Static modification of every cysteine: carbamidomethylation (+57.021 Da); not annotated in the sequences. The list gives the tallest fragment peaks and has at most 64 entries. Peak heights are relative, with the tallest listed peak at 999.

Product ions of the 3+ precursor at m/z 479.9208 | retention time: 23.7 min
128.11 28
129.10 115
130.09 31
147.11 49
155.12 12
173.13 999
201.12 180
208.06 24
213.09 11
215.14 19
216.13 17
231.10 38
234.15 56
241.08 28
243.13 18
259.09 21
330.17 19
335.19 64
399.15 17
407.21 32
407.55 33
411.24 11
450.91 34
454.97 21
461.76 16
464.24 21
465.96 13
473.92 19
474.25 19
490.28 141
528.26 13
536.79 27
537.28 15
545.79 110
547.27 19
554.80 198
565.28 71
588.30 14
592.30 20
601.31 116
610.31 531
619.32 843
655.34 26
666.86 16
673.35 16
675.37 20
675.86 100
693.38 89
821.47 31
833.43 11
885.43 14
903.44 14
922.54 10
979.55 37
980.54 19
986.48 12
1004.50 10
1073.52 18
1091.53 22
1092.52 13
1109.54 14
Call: SLEEGTKKTETSK
Confidence in the match: very high, 99%
Other candidates: none close
Mods: none | Formula: C59H104N16O25 | Precursor mass error: +3.3 ppm | Bond coverage: 12 of 12 | Source protein: Beta-adducin (ADD2, P35612) | Precursor neutral mass: 1436.741 Da | Residues the ladder does not order: none
Ion assignments: 147.11 [y1 +K] | 234.15 [y2 +S] | 335.19 [y3 +T] | 464.24 [y4 +E] | 565.28 [y5 +T] | 693.38 [y6 +K] | 821.47 [y7 +K] | 411.24 [y7²⁺] | 461.76 [y8²⁺ +T] | 979.55 [y9 +G] | 490.28 [y9²⁺] | 554.80 [y10²⁺ +E] | 619.32 [y11²⁺ +E] | 675.86 [y12²⁺ +L] | 450.91 [y12³⁺] | 201.12 [b2 +SL] | 330.17 [b3 +E] | 129.10 [y1-H2O] | 130.09 [y1-NH3] | 216.13 [y2-H2O] | 547.27 [y5-H2O] | 675.37 [y6-H2O] | 545.79 [y10-H2O²⁺] | 610.31 [y11-H2O²⁺] | 666.86 [y12-H2O²⁺] | 173.13 [a2] | 473.92 [precursor-H2O³⁺] | 213.09 [internal TE-H2O] | 215.14 [internal LE-CO] | 231.10 [internal TE] | 241.08 [internal EE-H2O] | 243.13 [internal LE] | 259.09 [internal EE] | 474.25 [precursor-H2O³⁺ iso1]

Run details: The sample originates from Homo sapiens. Cleavage enzyme: trypsin. For these spectra the fragmentation method was HCD.